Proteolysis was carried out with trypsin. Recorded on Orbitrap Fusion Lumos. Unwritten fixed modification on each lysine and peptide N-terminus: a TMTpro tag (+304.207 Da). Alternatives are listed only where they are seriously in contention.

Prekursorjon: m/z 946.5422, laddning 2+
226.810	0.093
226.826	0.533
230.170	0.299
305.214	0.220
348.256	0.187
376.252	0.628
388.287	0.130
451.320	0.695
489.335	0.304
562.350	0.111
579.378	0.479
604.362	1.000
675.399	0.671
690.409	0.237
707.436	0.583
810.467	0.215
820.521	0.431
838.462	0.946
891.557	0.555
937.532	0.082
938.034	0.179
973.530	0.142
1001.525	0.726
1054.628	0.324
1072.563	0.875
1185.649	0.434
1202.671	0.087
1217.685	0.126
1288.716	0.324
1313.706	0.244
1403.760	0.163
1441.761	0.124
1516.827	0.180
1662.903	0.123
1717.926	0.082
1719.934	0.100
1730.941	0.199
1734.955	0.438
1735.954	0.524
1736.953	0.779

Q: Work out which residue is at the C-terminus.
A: Lysine, i.e. K.

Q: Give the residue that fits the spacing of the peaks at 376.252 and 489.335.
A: With a residue mass of 113.084, leucine or isoleucine (L/I) matches the gap of 113.083.

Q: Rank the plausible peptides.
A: ALDAYYALQQK [secure]

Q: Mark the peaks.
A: 604.36 is b3, 838.46 is b5, 1072.56 is b7, 1001.53 is b6, 451.32 is y1, 675.40 is b4, 376.25 is b1, 707.44 is y3, 891.56 is y5, 579.38 is y2, 1185.65 is b8, 820.52 is y4, 1288.72 is y8, 1054.63 is y6, 489.34 is b2, 1313.71 is b9, 690.41 is y3-NH3, 305.21 is tag ion, 810.47 is a5, 348.26 is a1, 1516.83 is y10, 938.03 is prec-NH3²⁺, 1403.76 is y9, 973.53 is a6, 1217.69 is y7, 1441.76 is b10, 562.35 is y2-NH3, 937.53 is prec-H2O²⁺

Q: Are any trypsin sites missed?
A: Zero.

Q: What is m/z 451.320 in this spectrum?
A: m/z 451.320 corresponds to y1, i.e. the last residue (K), charge 1+.